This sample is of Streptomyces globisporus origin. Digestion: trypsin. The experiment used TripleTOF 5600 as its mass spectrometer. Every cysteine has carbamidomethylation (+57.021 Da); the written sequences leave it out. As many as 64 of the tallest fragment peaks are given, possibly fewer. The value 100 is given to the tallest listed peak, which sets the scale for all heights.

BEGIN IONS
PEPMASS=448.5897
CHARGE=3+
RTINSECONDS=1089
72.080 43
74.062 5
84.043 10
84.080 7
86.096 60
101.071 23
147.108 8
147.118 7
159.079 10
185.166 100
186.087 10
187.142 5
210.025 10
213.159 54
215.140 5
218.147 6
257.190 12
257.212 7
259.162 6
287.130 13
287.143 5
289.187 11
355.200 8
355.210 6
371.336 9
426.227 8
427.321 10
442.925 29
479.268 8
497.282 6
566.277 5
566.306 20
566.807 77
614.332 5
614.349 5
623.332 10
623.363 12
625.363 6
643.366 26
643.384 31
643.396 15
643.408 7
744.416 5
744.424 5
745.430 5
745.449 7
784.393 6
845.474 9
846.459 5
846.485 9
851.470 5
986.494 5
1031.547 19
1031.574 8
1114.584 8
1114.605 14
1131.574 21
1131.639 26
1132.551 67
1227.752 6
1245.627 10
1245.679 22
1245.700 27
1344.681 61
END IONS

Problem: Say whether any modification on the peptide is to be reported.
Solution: No modifications to list.

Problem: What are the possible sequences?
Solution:
  VLTGQTTPEKAAK: 0.99

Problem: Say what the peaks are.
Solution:
a2: 185.166
immonium L/I: 86.096
b2: 213.159
immonium V: 72.080
y6: 643.384
immonium Q: 101.071
y11(2+): 566.306
y3: 289.187
immonium E-H2O: 84.043
y8 13C: 846.485
y8: 845.474
int. PEK: 355.200
y11-NH3: 1114.584
immonium K-NH3: 84.080
y2: 218.147
y6-H2O: 625.363
y7: 744.424
y12-NH3(2+): 614.332